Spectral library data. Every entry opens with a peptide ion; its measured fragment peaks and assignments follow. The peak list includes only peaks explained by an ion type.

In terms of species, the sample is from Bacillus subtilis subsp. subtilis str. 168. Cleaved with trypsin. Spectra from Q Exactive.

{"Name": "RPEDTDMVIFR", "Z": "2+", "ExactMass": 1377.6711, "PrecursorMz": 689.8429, "msms": {"112.087": [26, "Imm-R-NH3"],"120.081": [50, "Imm-F"],"157.108": [65, "y1-H2O"],"158.092": [27, "y1-NH3"],"175.119": [150, "y1"],"254.162": [31, "b2"],"305.160": [51, "y2-NH3"],"322.188": [13, "y2"],"383.203": [21, "b3"],"418.243": [11, "y3-NH3"],"481.205": [17, "b4-NH3"],"498.232": [92, "b4"],"665.380": [130, "y5"],"697.281": [15, "b6-NH3"],"714.305": [92, "b6"],"845.342": [41, "b7"],"881.453": [83, "y7"],"916.421": [10, "a8"],"944.414": [53, "b8"],"996.482": [36, "y8"],"1029.507": [15, "a9"],"1057.498": [56, "b9"],"1125.520": [23, "y9"],"1176.579": [14, "a10"],"1204.567": [35, "b10"],"1222.576": [82, "y10"],"1378.679": [999, "prec"]}}
Probability: 0.99

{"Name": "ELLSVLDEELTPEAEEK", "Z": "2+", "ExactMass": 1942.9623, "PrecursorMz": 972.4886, "msms": {"147.113": [51, "y1"],"159.113": [50, "internal SV-CO"],"183.113": [99, "internal LS-H2O"],"187.107": [70, "internal SV"],"199.109": [43, "internal TP"],"201.124": [89, "internal LS"],"215.139": [430, "a2"],"227.102": [42, "internal PE"],"243.134": [596, "b2"],"245.076": [40, "internal DE"],"276.157": [76, "y2"],"282.181": [99, "internal LSV-H2O"],"298.140": [104, "internal PEA"],"300.193": [40, "internal LSV"],"338.206": [86, "b3-H2O"],"356.217": [103, "b3"],"425.240": [310, "b4-H2O"],"427.182": [121, "internal PEAE"],"443.249": [71, "b4"],"476.236": [126, "y4"],"487.207": [39, "internal LDEE"],"524.306": [249, "b5-H2O"],"655.411": [62, "b6"],"702.331": [999, "y6"],"803.378": [227, "y7"],"916.461": [119, "y8"],"1045.497": [110, "y9"],"1174.538": [123, "y10"],"1289.569": [461, "y11"],"1402.668": [290, "y12"],"1588.748": [134, "y14"]}}
Probability: 0.99

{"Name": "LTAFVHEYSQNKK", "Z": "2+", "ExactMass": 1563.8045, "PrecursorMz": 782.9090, "msms": {"110.072": [331, "Imm-H"],"120.080": [147, "Imm-F"],"129.102": [999, "y1-H2O"],"147.113": [402, "y1"],"187.145": [374, "a2"],"197.129": [447, "b2-H2O"],"215.139": [414, "b2"],"268.164": [981, "b3-H2O"],"286.175": [307, "b3"],"320.160": [380, "internal TAF"],"405.249": [433, "a4"],"433.244": [171, "b4"],"604.335": [156, "y5"],"896.454": [382, "y7"],"1033.503": [935, "y8"],"1132.578": [370, "y9"],"1350.682": [236, "y11"],"1564.811": [951, "prec"]}}
Probability: 0.99